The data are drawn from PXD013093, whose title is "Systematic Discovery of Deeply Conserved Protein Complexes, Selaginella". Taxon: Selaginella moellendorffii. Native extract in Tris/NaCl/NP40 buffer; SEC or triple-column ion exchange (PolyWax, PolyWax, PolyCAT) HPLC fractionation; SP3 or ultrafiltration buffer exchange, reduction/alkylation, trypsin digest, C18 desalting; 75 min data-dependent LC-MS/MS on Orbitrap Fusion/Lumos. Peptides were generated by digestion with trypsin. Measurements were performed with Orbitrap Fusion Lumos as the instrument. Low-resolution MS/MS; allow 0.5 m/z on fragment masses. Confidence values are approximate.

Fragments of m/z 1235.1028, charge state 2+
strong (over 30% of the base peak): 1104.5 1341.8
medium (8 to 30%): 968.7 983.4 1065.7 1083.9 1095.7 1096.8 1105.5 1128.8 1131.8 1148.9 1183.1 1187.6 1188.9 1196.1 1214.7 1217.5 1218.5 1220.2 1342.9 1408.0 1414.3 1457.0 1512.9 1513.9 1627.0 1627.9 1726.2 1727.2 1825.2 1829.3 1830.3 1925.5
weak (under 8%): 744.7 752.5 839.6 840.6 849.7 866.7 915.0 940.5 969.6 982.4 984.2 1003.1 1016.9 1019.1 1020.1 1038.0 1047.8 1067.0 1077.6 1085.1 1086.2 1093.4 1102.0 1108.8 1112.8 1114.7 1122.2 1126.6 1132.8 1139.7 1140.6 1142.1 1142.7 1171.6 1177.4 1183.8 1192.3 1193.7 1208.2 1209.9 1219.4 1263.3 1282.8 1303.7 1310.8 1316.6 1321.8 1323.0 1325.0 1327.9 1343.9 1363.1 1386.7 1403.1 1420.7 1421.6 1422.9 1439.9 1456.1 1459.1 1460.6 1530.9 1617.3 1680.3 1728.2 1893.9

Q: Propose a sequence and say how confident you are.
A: YVPWVVVNGNPLYEDYGDIEK (0.99)

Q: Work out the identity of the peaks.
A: y7 (839.6), y8 (968.7), y9 (1131.8), y11 (1341.8), y12 (1456.1), y13 (1512.9), y14 (1627.0), y15 (1726.2), y16 (1825.2), y19²⁺ (1104.5), b6 (744.7), b10 (1128.8), y9-NH3 (1114.7), y7 iso1 (840.6), y8 iso1 (969.6), y9 iso1 (1132.8), y11 iso1 (1342.9), y13 iso1 (1513.9), y14 iso1 (1627.9), y15 iso1 (1727.2)

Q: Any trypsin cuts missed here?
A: No site was missed.

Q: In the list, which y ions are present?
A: y7, y8, y9, y11, y12, y13, y14, y15, y16 and y19.

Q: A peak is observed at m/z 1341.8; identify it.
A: You are looking at y11 at m/z 1341.8, which corresponds to the last 11 residues (PLYEDYGDIEK), charge 1+.

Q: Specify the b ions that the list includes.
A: b6 and b10.